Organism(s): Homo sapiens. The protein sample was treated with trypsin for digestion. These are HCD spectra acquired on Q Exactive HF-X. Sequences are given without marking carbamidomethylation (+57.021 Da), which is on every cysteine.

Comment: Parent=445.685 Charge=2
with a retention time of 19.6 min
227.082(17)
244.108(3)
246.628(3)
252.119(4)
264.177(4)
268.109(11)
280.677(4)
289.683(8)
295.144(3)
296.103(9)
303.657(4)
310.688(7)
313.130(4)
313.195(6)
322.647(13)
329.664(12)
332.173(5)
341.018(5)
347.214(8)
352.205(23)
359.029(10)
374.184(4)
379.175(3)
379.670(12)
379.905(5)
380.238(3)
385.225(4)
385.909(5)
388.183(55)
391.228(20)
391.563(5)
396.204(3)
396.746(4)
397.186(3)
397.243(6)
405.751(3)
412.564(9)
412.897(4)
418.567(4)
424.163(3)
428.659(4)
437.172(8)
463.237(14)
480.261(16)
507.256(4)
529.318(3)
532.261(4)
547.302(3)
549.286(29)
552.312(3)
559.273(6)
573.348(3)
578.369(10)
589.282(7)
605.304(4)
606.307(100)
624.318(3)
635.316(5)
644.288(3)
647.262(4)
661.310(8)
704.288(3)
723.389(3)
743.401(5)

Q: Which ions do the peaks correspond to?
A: y_3 at 352.205 | y_4 at 480.261 | y_5 at 647.262 | y_6 at 704.288 | b_2 at 244.108 | y_4-17 at 463.237 | y_5-98 at 549.286 | y_6-98 at 606.307 | y_6-98^2 at 303.657 | b_3-98 at 313.130 | p-17^2 at 437.172

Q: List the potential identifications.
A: WGS(+79.97)QGNR(+6.02) (0.99)

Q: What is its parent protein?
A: Differentially expressed in FDCP 6 homolog (DEF6, Q9H4E7), residues 588 to 594.

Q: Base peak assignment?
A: It is y_6-98 at m/z 606.307: the last 6 residues (GSQGNR), charge 1+ after loss of phosphoric acid.

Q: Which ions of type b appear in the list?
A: b2.

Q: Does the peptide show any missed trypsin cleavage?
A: The peptide contains none.